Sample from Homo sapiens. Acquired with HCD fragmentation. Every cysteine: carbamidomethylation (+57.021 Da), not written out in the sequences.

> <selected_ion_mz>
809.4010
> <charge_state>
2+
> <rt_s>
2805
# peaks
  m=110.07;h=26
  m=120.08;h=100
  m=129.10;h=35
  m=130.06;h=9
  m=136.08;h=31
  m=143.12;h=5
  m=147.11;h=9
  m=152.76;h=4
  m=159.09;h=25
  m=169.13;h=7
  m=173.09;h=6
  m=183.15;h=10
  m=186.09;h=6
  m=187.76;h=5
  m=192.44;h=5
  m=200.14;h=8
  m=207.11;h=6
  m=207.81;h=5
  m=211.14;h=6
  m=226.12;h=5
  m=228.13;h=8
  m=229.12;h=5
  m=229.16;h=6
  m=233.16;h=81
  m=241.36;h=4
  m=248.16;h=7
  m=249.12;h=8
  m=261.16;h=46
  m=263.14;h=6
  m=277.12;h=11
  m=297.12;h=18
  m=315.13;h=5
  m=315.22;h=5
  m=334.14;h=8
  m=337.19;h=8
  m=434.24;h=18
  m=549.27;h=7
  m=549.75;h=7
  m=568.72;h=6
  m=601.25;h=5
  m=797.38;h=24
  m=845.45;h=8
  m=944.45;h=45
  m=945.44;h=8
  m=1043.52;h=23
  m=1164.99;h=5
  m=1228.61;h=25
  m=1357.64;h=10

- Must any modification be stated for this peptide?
  No, there is none to report.

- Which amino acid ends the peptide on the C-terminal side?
  The residue is lysine (K).

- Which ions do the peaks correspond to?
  {"147.11": "y1", "248.16": "y2", "434.24": "y3", "549.27": "y4", "797.38": "y6", "944.45": "y7", "1043.52": "y8", "1228.61": "y10", "1357.64": "y11", "261.16": "b2", "129.10": "y1-H2O", "233.16": "a2", "186.09": "GQ internal", "200.14": "QV-CO internal", "228.13": "QV internal", "249.12": "FT internal", "277.12": "FE internal", "297.12": "EGQ-H2O internal", "315.13": "EGQ internal", "334.14": "FEG internal", "120.08": "imm(F)", "159.09": "imm(W)"}

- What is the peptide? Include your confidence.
  LFEGQVFFTDWTK (very strong, 99%)

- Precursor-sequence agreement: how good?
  0.0 ppm, based on a calculated m/z of 809.4010.

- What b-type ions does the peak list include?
  b2.

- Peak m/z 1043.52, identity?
  Peak at m/z 1043.52, assigned y8: the last 8 residues (VFFTDWTK), charge 1+.